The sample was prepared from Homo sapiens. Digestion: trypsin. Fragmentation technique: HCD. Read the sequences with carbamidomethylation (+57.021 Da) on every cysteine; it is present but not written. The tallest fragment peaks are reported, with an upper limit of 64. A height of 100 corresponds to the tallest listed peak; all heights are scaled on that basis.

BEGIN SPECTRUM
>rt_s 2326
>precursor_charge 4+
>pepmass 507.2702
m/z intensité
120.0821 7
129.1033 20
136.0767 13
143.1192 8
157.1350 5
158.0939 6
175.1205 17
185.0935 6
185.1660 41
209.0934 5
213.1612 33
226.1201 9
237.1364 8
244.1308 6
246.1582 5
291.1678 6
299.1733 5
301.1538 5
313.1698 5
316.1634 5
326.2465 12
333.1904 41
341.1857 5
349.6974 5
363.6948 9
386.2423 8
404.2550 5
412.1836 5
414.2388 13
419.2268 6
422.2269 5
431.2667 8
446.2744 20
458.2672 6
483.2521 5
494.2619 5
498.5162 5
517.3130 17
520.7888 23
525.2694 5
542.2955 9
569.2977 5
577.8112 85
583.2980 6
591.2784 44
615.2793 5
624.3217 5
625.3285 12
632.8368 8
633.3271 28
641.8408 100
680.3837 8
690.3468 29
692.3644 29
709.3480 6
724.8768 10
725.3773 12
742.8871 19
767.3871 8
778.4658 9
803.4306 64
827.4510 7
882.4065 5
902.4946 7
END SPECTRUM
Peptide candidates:
1. DKGLQTTQNGRFYAISAR	99%
PTMs: none | Molecular formula: C87H140N28O28 | Organism: Homo sapiens | Neutral mass: 2025.052 Da | Order taken from the database: D1-K2, G10-R11
Assignments: 120.0821 (immonium F), 136.0767 (immonium Y), 158.0939 (y1-17), 175.1205 (y1), 226.1201 (b2-18), 244.1308 (b2), 246.1582 (y2), 299.1733 (internal-GLQ), 301.1538 (b3), 313.1698 (b6-18^2), 316.1634 (y3-17), 333.1904 (y3), 363.6948 (b7-18^2), 386.2423 (a4), 414.2388 (b4), 446.2744 (y4), 517.3130 (y5), 520.7888 (y9^2), 525.2694 (b5-17), 542.2955 (b5), 569.2977 (y10-17^2), 577.8112 (y10^2), 625.3285 (b6-18), 632.8368 (y11-18^2), 633.3271 (y11-17^2), 641.8408 (y11^2), 680.3837 (y6), 692.3644 (y12^2), 742.8871 (y13^2), 827.4510 (y7)